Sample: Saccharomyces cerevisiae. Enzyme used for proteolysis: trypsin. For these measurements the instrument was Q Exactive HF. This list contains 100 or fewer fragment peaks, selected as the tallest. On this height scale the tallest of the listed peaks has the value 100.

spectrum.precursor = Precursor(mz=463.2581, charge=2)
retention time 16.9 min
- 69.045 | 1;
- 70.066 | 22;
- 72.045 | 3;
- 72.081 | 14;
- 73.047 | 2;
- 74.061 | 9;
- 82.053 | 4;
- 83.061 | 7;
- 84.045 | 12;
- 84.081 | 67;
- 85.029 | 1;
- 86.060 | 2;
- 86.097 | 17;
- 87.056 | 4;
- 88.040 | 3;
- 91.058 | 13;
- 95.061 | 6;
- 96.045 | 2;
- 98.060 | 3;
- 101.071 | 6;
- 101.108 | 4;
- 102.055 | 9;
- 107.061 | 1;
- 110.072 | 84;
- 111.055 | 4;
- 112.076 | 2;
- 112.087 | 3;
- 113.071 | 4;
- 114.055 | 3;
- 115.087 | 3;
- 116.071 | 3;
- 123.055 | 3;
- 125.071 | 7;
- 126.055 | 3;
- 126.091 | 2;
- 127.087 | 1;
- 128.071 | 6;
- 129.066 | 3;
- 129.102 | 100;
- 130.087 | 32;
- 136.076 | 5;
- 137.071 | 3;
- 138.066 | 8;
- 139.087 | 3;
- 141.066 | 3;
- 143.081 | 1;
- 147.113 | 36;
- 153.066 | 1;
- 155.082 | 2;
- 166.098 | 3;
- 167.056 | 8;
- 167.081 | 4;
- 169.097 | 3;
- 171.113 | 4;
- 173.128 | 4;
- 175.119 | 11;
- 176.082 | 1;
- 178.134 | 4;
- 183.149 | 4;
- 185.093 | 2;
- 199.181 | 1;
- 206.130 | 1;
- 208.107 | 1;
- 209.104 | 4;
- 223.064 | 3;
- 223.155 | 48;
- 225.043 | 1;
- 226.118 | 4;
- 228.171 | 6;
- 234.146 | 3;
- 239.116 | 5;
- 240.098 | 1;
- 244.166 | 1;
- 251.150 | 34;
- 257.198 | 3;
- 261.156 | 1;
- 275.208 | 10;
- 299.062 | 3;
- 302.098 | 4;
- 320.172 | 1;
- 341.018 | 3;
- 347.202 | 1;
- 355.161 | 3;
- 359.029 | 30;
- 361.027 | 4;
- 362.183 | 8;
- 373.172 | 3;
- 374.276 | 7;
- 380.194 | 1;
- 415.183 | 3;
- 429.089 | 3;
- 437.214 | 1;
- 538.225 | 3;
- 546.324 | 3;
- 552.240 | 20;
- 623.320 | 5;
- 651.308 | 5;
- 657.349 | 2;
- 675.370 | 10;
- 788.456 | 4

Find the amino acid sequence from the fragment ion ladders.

The precursor ion at m/z 463.2581 carries charge 2+, so its neutral mass is 924.502 Da.

y ladder (C-terminus first), start = water + proton (19.018):
y1 147.113: +128.095 = K
y2 275.208: +128.095 = K
y3 374.276: +99.068 = V
y5 546.324: +172.048 = a gap, perhaps D + G
y6 675.370: +129.046 = E
y7 788.456: +113.086 = L/I
From the final y ion to the whole peptide (MH+): 137.05 = H

Reading from the N-terminal end, the b series starts at a proton (1.007):
b2 251.150: +250.143 = a gap, perhaps H + L/I
b3 380.194: +129.044 = E
b4 437.214: +57.020 = G
b5 552.240: +115.026 = D
b6 651.308: +99.068 = V
Beyond the last b ion, up to the whole peptide (MH+, less water): 256.19 = perhaps K + K

The matching sequence is HIEGDVKK, which has a calculated mass of 924.503 Da. The masses do not tell L from I, so that choice is not read from the ladders.

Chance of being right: 0.99
Fragment ions: 147.113 = y1 | 275.208 = y2 | 374.276 = y3 | 546.324 = y5 | 675.370 = y6 | 788.456 = y7 | 251.150 = b2 | 380.194 = b3 | 437.214 = b4 | 552.240 = b5 | 651.308 = b6 | 129.102 = y1-H2O | 130.087 = y1-NH3 | 257.198 = y2-H2O | 362.183 = b3-H2O | 223.155 = a2 | 228.171 = int. VK | 302.098 = int. EGD | 415.183 = int. IEGD | 72.081 = immonium V | 84.045 = immonium E-H2O | 84.081 = immonium K-NH3 | 86.097 = immonium L/I | 88.040 = immonium D | 101.108 = immonium K | 102.055 = immonium E | 110.072 = immonium H